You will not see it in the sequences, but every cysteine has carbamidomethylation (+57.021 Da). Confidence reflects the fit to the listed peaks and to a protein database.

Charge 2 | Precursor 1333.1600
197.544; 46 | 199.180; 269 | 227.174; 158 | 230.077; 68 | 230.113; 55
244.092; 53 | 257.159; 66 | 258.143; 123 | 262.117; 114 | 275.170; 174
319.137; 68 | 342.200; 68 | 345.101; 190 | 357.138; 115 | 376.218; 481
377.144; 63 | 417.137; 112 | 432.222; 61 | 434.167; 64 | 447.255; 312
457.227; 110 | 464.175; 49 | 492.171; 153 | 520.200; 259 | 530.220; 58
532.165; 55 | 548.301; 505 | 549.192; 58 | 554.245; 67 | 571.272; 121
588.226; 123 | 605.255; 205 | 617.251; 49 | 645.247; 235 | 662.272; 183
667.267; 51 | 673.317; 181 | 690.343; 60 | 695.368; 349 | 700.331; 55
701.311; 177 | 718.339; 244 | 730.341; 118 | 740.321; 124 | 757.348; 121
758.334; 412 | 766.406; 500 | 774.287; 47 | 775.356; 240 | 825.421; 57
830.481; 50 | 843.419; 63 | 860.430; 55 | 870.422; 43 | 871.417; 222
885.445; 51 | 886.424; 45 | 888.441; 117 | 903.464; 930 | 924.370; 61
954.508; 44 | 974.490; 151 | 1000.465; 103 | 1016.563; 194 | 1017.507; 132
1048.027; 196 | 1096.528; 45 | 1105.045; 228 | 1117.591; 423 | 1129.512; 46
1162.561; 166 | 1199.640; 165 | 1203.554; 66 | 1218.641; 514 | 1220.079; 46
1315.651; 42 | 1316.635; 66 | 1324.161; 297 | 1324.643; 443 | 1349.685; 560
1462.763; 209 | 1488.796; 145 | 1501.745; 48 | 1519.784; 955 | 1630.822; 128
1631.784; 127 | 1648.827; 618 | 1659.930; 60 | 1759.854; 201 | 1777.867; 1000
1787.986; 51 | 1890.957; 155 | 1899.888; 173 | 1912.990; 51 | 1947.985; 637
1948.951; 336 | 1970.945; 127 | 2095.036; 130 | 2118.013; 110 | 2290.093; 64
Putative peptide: IIDDNFGIEEGLMTTIHAFTATQK [99%]
Elemental formula: C118H185N29O39S | Monoisotopic mass: 2664.3105 Da | Share of listed intensity explained: 79% | Neutral mass: 2664.305 Da | Order not fixed by the main ion series: T15-I16, Q23-K24
Annotated peaks: 199.18 (a2) | 227.17 (b2) | 230.08 (internal DN) | 230.11 (internal TQ) | 257.16 (y2-H2O) | 258.14 (y2-NH3) | 262.12 (internal NF) | 275.17 (y2) | 319.14 (internal NFG) | 342.20 (b3) | 345.10 (internal DDN) | 376.22 (y3) | 377.14 (internal DNF) | 432.22 (internal NFGI) | 434.17 (internal DNFG) | 447.26 (y4) | 457.23 (b4) | 492.17 (internal DDNF) | 548.30 (y5) | 554.25 (b5-NH3) | 571.27 (b5) | 690.34 (a6) | 695.37 (y6) | 700.33 (b6-H2O) | 701.31 (b6-NH3) | 718.34 (b6) | 757.35 (b7-H2O) | 758.33 (b7-NH3) | 766.41 (y7) | 775.36 (b7) | 871.42 (b8-NH3) | 885.45 (y8-H2O) | 888.44 (b8) | 903.46 (y8) | 974.49 (y18++) | 1000.47 (b9-NH3) | 1048.03 (y19++) | 1096.53 (y20-NH3++) | 1105.05 (y20++) | 1117.59 (y10) | 1162.56 (y21++) | 1203.55 (b11) | 1218.64 (y11) | 1220.08 (y22++) | 1316.64 (b12) | 1324.16 (precursor-H2O++) | 1324.64 (precursor-NH3++) | 1349.69 (y12) | 1462.76 (y13) | 1519.78 (y14) | 1630.82 (y15-H2O) | 1648.83 (y15) | 1759.85 (y16-H2O) | 1777.87 (y16) | 1890.96 (y17) | 1899.89 (b17) | 1947.99 (y18) | 1970.95 (b18) | 2095.04 (y19) | 2118.01 (b19) | 2290.09 (b21)

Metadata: The sample comes from Trichoplax sp. H2. Cleavage enzyme: trypsin. Spectra were acquired by HCD fragmentation; the instrument was Q Exactive.